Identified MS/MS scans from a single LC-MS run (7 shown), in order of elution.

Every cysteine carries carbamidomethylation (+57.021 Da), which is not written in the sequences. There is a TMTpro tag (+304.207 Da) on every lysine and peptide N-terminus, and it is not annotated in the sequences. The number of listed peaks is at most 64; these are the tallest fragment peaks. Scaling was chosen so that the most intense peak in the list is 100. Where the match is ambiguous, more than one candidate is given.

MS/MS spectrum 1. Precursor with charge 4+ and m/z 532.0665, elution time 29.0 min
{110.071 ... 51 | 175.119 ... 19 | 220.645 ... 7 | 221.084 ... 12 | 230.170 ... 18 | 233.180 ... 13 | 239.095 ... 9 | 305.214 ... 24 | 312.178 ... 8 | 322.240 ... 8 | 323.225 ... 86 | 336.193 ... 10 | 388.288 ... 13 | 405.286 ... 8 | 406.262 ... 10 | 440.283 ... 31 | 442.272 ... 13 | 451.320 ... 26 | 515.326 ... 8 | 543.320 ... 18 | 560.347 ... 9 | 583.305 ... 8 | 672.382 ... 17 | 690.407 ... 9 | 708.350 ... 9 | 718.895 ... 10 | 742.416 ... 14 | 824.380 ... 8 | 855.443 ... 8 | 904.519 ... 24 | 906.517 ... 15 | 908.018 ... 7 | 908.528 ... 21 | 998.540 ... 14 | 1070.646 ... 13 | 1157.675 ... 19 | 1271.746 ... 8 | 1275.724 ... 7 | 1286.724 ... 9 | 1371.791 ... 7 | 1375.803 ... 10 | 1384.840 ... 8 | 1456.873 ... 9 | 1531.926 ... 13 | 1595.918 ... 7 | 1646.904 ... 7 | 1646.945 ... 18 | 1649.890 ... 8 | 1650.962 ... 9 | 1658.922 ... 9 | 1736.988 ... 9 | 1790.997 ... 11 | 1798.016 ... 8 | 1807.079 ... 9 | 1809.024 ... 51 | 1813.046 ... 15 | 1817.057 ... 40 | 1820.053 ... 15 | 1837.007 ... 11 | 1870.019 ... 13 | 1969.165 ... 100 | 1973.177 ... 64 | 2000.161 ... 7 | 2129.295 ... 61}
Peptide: THQALEEEKK
Match probability: 0.90
Modified residues: only the fixed ones | Theoretical neutral mass: 2124.2361 Da | Share of listed intensity explained: 14% | Bond coverage: 5 of 9
Identified fragments:
110.071,imm. H
305.214,whole tag
336.193,b3²⁺
406.262,b1
451.320,y1
515.326,a2
543.320,b2
742.416,b4

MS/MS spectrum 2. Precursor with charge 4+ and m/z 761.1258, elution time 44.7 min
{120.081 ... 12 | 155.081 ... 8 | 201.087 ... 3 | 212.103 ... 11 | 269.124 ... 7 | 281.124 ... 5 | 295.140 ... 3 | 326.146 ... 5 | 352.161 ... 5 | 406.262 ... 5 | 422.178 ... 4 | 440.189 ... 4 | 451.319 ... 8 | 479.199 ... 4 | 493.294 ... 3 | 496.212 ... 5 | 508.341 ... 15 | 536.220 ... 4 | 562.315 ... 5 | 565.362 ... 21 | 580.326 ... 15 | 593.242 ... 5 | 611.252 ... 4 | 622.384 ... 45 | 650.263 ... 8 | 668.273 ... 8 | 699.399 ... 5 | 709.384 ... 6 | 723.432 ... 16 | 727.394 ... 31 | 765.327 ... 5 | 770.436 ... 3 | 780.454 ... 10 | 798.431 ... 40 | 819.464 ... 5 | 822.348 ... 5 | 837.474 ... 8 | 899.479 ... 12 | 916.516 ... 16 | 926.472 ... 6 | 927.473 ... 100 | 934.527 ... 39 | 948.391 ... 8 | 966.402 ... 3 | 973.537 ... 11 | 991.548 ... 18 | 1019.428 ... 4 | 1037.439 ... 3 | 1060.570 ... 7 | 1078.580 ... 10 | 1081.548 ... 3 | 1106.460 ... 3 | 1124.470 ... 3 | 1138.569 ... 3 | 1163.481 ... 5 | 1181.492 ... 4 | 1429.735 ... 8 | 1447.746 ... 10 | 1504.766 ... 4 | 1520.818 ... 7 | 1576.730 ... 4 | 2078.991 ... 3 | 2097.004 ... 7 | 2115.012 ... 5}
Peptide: TSSFAEPGGGGGGGGGGPGGSASGPGGTGGGK
Match probability: 0.99
Modified residues: only the fixed ones | Theoretical neutral mass: 3040.4732 Da | Share of listed intensity explained: 82% | Bond coverage: 20 of 31 | Species: Rattus norvegicus
Identified fragments:
120.081,imm. F
155.081,internal-PG
201.087,internal-AE
212.103,internal-PGG
269.124,internal-PGGG
326.146,internal-PGGGG
406.262,b1
451.319,y1
493.294,b2
508.341,y2
562.315,b3-H2O
565.362,y3
580.326,b3
622.384,y4
699.399,a4
709.384,b4-H2O
723.432,y5
727.394,b4
770.436,a5
780.454,y6
798.431,b5
819.464,y7-H2O
837.474,y7
899.479,a6
916.516,y8-H2O
927.473,b6
934.527,y8
973.537,y9-H2O
991.548,y9
1060.570,y10-H2O
1078.580,y10
1081.548,b8
1138.569,b9
1429.735,y15-H2O
1447.746,y15
1504.766,y16
1576.730,b17-H2O
2097.004,y26-H2O
2115.012,y26

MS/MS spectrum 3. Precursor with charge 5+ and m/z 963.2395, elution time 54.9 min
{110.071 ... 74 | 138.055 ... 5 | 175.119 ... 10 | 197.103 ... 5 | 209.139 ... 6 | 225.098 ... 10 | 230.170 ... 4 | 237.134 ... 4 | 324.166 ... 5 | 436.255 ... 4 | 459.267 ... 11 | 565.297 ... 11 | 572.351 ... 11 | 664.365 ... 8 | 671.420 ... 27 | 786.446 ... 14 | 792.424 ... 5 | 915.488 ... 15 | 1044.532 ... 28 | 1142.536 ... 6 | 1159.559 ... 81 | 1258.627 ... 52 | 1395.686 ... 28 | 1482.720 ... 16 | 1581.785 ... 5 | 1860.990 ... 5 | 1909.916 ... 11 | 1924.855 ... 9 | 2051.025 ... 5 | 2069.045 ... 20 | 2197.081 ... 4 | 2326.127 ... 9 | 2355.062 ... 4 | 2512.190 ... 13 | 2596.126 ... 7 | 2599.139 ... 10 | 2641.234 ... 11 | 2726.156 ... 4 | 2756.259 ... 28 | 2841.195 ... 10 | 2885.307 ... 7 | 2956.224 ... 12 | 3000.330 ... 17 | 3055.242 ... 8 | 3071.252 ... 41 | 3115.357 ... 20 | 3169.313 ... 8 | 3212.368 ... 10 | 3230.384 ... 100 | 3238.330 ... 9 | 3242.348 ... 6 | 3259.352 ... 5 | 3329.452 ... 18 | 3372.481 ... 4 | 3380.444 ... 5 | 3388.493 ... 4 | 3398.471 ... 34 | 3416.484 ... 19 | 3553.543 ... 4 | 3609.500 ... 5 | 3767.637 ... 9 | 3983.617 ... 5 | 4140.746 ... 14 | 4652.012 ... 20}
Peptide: MEVQGEEEKREDEEGEEDEDDDVSHVDEEDVLGVQR
Match probability: 0.90
Modified residues: only the fixed ones | Theoretical neutral mass: 4811.1609 Da | Share of listed intensity explained: 47% | Bond coverage: 17 of 35 | Species: Rattus norvegicus
Identified fragments:
110.071,imm. H
175.119,y1
197.103,internal-SH-CO
209.139,internal-HV-CO
225.098,internal-SH
237.134,internal-HV
324.166,internal-VSH
436.255,b1
459.267,y4
565.297,b2
572.351,y5
664.365,b3
671.420,y6
786.446,y7
792.424,b4
915.488,y8
1044.532,y9
1142.536,y10-NH3
1159.559,y10
1258.627,y11
1395.686,y12
1482.720,y13
1581.785,y14
2051.025,b12-H2O
2069.045,b12

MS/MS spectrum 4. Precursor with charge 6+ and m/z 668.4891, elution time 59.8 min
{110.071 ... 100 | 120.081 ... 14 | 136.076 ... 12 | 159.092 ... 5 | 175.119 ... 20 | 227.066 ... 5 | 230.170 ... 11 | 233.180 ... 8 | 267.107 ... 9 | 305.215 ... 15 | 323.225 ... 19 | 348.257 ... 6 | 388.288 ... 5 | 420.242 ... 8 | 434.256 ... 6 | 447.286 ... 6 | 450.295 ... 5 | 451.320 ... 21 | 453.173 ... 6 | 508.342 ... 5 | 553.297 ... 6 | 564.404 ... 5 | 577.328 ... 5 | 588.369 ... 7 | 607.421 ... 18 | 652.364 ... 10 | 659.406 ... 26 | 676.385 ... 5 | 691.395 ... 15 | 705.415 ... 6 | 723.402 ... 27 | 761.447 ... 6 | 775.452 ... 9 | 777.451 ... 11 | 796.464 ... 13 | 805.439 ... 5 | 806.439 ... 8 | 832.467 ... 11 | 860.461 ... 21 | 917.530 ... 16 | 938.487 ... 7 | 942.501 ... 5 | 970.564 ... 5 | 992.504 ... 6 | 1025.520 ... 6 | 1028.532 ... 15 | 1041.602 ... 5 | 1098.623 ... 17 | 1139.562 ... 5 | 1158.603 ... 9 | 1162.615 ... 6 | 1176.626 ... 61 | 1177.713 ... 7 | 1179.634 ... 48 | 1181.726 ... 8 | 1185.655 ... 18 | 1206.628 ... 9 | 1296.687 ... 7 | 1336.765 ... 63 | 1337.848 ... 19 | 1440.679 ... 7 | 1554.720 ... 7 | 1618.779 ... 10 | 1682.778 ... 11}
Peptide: M[Oxidation]TVAHMWFDNQIHEADTTEDQSGATFDKR
Match probability: 0.90
Modified residues: oxidation on M1 | Theoretical neutral mass: 4004.8918 Da | Share of listed intensity explained: 41% | Bond coverage: 10 of 28 | Species: Rattus norvegicus
Identified fragments:
110.071,imm. H
120.081,imm. F
159.092,imm. W
175.119,y1
305.215,whole tag
453.173,internal-HEAD
553.297,b2
588.369,b3-CH4SO
607.421,y2
652.364,b3
659.406,b4-CH4SO
705.415,y3-NH3
723.402,b4
796.464,b5-CH4SO
832.467,a5
860.461,b5
970.564,y5
1041.602,y6
1098.623,y7
1185.655,y8
1296.687,y9-NH3

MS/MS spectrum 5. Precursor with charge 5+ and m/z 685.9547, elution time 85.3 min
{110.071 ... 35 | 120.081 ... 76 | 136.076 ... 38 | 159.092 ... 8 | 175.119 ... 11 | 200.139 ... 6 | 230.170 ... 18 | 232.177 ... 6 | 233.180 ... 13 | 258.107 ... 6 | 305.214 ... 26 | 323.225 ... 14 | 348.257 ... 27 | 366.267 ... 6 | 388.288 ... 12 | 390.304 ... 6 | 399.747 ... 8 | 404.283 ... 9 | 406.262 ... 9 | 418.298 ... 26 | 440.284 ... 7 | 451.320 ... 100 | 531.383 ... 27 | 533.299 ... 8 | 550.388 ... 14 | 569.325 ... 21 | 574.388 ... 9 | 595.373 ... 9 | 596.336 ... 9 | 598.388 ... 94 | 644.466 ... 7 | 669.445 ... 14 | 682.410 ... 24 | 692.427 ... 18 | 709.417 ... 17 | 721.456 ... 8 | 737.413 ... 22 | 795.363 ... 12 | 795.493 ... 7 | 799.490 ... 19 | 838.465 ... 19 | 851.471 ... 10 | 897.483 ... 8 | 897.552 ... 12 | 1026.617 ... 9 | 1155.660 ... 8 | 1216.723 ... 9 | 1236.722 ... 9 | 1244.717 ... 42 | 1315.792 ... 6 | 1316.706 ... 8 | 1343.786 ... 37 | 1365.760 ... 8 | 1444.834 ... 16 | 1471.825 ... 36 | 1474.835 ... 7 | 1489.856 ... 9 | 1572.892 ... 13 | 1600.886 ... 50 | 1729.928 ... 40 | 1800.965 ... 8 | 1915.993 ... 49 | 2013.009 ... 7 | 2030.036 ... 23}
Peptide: TYLLDGSCMVEESGTLESQLEATKR
Match probability: 0.90
Modified residues: only the fixed ones | Theoretical neutral mass: 3424.7351 Da | Share of listed intensity explained: 12% | Bond coverage: 7 of 24
Identified fragments:
136.076,imm. Y
175.119,y1
305.214,whole tag
406.262,b1
569.325,b2
682.410,b3
795.493,b4
1236.722,y8
1365.760,y9

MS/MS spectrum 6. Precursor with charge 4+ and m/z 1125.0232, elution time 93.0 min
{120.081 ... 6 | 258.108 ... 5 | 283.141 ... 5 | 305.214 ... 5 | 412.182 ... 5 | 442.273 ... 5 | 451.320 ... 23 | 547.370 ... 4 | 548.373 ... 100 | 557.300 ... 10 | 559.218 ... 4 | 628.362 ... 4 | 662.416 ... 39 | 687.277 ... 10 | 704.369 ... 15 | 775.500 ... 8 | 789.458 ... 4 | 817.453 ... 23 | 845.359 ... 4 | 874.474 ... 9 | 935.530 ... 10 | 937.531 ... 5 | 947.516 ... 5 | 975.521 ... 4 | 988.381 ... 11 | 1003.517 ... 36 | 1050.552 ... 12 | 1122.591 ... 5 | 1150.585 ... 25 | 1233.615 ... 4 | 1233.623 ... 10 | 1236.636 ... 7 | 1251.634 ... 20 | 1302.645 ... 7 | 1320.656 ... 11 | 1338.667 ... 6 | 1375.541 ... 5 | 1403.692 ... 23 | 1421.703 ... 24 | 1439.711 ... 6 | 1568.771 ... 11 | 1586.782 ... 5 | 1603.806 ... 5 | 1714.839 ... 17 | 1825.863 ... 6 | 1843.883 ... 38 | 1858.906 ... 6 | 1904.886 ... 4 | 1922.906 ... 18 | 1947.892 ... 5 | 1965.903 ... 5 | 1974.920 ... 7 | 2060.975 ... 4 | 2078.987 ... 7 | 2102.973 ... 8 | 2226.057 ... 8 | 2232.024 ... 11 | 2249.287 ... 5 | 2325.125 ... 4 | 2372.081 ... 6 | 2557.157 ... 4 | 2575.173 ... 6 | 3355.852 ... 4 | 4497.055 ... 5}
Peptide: HDFIGEFTSTFQEMQEGTANPGQEM[Oxidation]QWDCINPK
Match probability: 0.98
Modified residues: oxidation on M25 | Theoretical neutral mass: 4496.0645 Da | Share of listed intensity explained: 84% | Bond coverage: 25 of 32 | Species: Rattus norvegicus
Identified fragments:
120.081,imm. F
258.108,internal-QE
283.141,internal-ANP
305.214,whole tag
412.182,internal-PGQE
442.273,b1
451.320,y1
548.373,y2
557.300,b2
559.218,internal-PGQEM[Oxidation]
662.416,y3
687.277,internal-PGQEM[Oxidation]Q
704.369,b3
775.500,y4
789.458,a4
817.453,b4
874.474,b5
935.530,y5
975.521,a6
1003.517,b6
1050.552,y6
1122.591,a7
1150.585,b7
1233.623,b8-H2O
1236.636,y7
1251.634,b8
1320.656,b9-H2O
1338.667,b9
1421.703,b10-H2O
1439.711,b10
1568.771,b11-H2O
1586.782,b11
1714.839,b12
1825.863,y12
1843.883,b13
1858.906,y13-CH4SO
1904.886,y13-H2O
1922.906,y13
1974.920,b14
2102.973,b15
2232.024,b16
2372.081,b18-H2O
2557.157,b20-H2O
2575.173,b20
4497.055,precursor

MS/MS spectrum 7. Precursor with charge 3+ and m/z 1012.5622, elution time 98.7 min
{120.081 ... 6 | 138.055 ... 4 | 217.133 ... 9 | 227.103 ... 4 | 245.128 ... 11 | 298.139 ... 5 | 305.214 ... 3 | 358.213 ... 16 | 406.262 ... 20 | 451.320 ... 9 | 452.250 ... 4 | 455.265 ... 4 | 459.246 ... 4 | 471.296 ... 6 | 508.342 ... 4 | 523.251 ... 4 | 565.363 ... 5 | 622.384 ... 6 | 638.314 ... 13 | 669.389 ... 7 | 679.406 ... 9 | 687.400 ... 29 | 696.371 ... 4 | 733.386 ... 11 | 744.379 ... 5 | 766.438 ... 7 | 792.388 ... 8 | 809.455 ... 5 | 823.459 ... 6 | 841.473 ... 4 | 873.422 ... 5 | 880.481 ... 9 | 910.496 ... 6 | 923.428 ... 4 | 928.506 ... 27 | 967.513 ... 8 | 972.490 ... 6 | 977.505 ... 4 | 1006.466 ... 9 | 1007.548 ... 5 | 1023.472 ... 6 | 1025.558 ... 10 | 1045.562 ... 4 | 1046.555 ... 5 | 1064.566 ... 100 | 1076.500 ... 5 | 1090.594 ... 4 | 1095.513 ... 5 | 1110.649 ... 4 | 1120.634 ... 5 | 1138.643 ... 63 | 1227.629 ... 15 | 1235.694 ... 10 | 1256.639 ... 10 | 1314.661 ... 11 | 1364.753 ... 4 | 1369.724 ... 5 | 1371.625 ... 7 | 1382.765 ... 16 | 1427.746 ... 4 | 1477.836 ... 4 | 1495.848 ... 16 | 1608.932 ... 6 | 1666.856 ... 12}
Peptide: TPPSPGSPLPFLLLSYPSGGSGGGGK
Match probability: 0.99
Modified residues: only the fixed ones | Theoretical neutral mass: 3034.6625 Da | Share of listed intensity explained: 77% | Bond coverage: 22 of 25 | Species: Rattus norvegicus
Identified fragments:
120.081,imm. F
217.133,internal-PF-CO
245.128,internal-PF
305.214,whole tag
358.213,internal-LPF
406.262,b1
451.320,y1
452.250,internal-PGSPL
455.265,internal-PLPF
471.296,internal-LPFL
508.342,y2
523.251,internal-PPSPGS
565.363,y3
622.384,y4
669.389,b4-H2O
679.406,y5
687.400,b4
766.438,y6
823.459,y7
841.473,b6
880.481,y8
910.496,b7-H2O
928.506,b7
967.513,y9
1007.548,b8-H2O
1025.558,b8
1046.555,y10-H2O
1064.566,y10
1110.649,a9
1120.634,b9-H2O
1138.643,b9
1227.629,y11
1235.694,b10
1314.661,y12
1364.753,b11-H2O
1382.765,b11
1427.746,y13
1477.836,b12-H2O
1495.848,b12
1608.932,b13

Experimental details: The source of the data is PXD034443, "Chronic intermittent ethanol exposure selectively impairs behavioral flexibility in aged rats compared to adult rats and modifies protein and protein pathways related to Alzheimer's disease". Source species: Rattus norvegicus. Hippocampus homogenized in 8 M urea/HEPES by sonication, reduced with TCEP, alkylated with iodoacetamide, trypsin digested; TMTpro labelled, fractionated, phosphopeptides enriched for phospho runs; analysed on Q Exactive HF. Experimental condition: material: hippocampus; time: aged (70 weeks old at start); tmt mix: ethanol gavage and water gavage rats; fraction: 23. Peptides were produced with trypsin as the protease. The spectra were recorded on Q Exactive HF.